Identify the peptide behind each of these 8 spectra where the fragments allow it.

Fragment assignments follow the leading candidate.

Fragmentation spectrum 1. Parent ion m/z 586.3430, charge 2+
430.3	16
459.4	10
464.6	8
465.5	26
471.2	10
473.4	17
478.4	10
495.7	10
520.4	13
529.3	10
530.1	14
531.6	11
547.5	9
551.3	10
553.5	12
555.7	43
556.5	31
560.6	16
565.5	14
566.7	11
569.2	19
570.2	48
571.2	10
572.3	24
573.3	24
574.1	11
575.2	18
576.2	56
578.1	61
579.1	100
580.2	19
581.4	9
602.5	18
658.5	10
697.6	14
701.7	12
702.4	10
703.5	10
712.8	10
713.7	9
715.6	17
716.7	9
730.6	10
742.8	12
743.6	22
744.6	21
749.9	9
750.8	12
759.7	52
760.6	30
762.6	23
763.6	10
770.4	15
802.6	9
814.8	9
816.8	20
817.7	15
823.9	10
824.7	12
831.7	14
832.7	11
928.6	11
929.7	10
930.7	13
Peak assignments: -
Sequences that fit: no confident match

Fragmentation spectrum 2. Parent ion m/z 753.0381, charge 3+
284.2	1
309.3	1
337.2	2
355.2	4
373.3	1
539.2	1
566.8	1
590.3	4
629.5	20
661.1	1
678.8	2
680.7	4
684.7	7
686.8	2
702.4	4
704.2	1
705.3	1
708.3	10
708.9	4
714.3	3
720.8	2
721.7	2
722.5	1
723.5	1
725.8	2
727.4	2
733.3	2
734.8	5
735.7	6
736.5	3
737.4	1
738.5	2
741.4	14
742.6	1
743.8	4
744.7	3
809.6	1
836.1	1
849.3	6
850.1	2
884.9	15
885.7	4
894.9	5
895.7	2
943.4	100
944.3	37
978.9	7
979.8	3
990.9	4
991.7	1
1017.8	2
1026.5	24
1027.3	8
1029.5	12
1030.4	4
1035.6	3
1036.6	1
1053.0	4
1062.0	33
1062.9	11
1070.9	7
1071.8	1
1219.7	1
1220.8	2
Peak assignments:
* 943.4 = y18++
* 1029.5 = y20++ +TA
* 355.2 = b4-H2O+
* 1026.5 = b20-NH3++ or b20-H2O++
* 1062.0 = b21-H2O++ or b21-NH3++
Sequences that fit:
1) EATAPPEEVEKPPPHTSAEAAV: moderate

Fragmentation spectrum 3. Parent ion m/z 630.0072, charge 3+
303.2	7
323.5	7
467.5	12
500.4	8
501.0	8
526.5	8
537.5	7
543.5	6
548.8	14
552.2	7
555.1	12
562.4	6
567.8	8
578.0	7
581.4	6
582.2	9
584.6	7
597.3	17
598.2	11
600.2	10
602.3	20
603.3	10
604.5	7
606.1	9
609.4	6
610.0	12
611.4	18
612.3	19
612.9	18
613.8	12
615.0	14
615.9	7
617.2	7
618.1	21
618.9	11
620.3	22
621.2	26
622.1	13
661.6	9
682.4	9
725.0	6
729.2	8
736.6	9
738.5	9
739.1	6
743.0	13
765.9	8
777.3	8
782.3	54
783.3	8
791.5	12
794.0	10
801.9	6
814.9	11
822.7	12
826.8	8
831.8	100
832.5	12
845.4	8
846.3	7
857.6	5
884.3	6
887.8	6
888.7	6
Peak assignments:
* 303.2 = y2+ +KR
* 782.3 = y14++
* 831.8 = y15++ +V
* 526.5 = b5+
* 857.6 = b16++
* 738.5 = y13++ or b7-H2O+
Sequences that fit:
1) LLVSLDDGVSKDEVDKR: low

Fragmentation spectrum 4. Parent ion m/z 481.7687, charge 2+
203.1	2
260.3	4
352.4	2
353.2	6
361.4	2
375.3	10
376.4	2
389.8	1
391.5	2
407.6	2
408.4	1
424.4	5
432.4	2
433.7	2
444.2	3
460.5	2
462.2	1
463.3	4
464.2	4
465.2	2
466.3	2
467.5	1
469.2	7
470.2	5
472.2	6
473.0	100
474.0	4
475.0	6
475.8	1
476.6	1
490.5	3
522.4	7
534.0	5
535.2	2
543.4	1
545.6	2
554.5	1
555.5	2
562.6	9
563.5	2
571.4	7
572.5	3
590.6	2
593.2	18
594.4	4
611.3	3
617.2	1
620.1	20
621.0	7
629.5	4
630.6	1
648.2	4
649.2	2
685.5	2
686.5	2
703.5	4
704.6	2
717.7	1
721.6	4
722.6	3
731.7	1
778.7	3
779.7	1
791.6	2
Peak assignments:
* 260.3 = y2+ +LK
* 375.3 = y3+ +D
* 522.4 = y4+ +F
* 593.2 = y5+ +A
* 721.6 = y6+ +Q
* 353.2 = b3-NH3+
* 424.4 = b4-NH3+
* 571.4 = b5-NH3+
* 685.5 = b6-H2O+
* 473.0 = parent-H2O++
* 376.4 = y3+ isotope
* 572.5 = b5-NH3+ isotope
* 594.4 = y5+ isotope
Sequences that fit:
1) QLQAFDLK: moderate

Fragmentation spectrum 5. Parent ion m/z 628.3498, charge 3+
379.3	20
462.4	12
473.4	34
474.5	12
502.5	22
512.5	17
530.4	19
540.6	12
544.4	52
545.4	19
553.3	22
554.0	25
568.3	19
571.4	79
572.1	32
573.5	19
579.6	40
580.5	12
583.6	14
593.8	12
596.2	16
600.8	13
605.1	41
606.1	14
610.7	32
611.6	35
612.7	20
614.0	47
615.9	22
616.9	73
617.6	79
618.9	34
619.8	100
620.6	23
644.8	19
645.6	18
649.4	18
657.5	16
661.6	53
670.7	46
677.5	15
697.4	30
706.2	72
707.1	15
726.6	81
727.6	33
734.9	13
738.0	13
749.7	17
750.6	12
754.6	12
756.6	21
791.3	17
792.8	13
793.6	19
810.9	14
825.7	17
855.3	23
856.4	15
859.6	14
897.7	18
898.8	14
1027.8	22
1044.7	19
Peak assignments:
* 473.4 = y4+
* 544.4 = y5+ +A
* 657.5 = y6+ +L
* 614.0 = b10++
* 670.7 = b11++ +L
* 706.2 = b12++ +A
* 791.3 = b14++ +GL
* 855.3 = b15++ +Q
* 474.5 = y4+ isotope
* 545.4 = y5+ isotope
Sequences that fit:
1) DRLEQLELQTLAGLQR: very low

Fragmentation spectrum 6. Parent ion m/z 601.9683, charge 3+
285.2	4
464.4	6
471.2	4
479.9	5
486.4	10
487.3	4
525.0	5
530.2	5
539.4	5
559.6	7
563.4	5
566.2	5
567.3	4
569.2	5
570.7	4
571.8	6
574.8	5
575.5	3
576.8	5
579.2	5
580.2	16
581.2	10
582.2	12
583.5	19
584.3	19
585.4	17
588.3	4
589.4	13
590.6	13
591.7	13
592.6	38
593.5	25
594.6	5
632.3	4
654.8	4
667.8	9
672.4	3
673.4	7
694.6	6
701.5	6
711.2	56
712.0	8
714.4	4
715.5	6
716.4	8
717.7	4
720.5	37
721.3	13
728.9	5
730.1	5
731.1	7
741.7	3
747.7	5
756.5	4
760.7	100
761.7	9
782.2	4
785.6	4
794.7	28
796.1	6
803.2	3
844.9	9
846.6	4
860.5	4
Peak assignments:
* 673.4 = y7+
* 667.8 = y12++
* 711.2 = y13++ +S
* 760.7 = y14++ +V
* 285.2 = b4+
Sequences that fit:
1) AGGVVSIM[Oxidation]DERPEAASAK: moderate

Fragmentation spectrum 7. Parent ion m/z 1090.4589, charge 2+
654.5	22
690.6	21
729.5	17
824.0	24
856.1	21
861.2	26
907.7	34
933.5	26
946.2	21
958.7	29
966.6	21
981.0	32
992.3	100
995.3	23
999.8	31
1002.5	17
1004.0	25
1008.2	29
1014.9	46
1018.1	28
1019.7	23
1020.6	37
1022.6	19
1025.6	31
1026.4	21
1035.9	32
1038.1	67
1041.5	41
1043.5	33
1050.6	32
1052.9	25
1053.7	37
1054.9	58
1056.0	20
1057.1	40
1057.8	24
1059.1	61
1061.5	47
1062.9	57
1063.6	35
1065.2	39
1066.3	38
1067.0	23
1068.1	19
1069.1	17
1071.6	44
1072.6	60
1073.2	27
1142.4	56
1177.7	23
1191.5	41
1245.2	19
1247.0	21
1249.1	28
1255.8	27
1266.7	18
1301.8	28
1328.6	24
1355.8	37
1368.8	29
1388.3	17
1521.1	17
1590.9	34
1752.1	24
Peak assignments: -
Sequences that fit: unknown

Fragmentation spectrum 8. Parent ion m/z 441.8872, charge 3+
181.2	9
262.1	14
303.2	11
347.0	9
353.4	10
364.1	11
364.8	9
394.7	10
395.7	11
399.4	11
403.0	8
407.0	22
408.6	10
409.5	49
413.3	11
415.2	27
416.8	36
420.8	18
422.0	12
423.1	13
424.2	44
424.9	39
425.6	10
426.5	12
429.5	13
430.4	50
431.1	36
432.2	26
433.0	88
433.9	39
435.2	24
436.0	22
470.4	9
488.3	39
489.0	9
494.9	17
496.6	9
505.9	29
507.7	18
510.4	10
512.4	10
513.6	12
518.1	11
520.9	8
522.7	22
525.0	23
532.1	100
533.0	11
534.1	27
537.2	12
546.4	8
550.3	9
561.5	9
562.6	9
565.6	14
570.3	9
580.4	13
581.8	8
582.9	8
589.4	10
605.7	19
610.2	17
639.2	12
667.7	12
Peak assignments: -
Sequences that fit: no confident match

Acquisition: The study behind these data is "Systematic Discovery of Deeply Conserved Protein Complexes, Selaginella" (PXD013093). The sample analysed here came from Selaginella moellendorffii. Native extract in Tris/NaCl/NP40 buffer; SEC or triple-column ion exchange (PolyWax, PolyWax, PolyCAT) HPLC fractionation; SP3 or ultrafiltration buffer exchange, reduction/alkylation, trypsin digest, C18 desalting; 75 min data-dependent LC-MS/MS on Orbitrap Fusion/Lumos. Proteolysis was carried out with trypsin. Note that the instrument was Orbitrap Fusion Lumos. Low-resolution MS/MS; allow 0.5 m/z on fragment masses.